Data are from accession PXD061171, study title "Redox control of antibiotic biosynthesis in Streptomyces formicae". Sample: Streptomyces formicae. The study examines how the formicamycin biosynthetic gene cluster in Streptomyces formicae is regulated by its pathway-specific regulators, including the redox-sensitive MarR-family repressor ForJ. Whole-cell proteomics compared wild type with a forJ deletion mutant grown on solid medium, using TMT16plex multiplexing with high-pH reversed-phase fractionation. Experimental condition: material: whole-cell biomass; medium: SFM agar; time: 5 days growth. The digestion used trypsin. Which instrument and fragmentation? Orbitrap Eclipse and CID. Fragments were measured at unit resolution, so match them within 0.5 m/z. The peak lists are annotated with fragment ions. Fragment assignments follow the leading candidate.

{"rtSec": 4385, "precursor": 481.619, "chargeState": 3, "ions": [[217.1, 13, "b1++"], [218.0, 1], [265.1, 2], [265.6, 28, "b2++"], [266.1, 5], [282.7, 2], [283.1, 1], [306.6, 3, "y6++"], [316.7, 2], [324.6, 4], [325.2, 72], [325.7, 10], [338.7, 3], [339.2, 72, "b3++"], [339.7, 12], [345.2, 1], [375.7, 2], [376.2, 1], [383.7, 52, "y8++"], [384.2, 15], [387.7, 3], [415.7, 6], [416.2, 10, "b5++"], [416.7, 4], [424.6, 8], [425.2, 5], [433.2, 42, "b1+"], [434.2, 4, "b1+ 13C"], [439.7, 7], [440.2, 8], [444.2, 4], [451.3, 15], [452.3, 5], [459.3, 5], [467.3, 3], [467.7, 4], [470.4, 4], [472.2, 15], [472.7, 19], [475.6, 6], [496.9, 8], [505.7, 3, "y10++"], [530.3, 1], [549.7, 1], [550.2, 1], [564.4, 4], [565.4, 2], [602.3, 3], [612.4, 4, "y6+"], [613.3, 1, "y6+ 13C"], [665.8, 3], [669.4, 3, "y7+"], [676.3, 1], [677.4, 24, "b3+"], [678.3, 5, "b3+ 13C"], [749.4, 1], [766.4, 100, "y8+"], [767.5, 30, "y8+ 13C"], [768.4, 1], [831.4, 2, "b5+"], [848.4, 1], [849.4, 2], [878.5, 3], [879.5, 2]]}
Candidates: {"[TMTpro]-QPFPGPGLGIR": 0.99}
Modifications: a TMTpro tag on the N-terminus | Elemental formula: C61[13C]7H108N16[15N]2O16 | Theoretical neutral mass: 1441.8366 Da | Share of listed intensity explained: 58% | Taxon: Streptomyces formicae | Measured neutral mass: 1441.835 Da | Residues the ladder does not order: P6-R11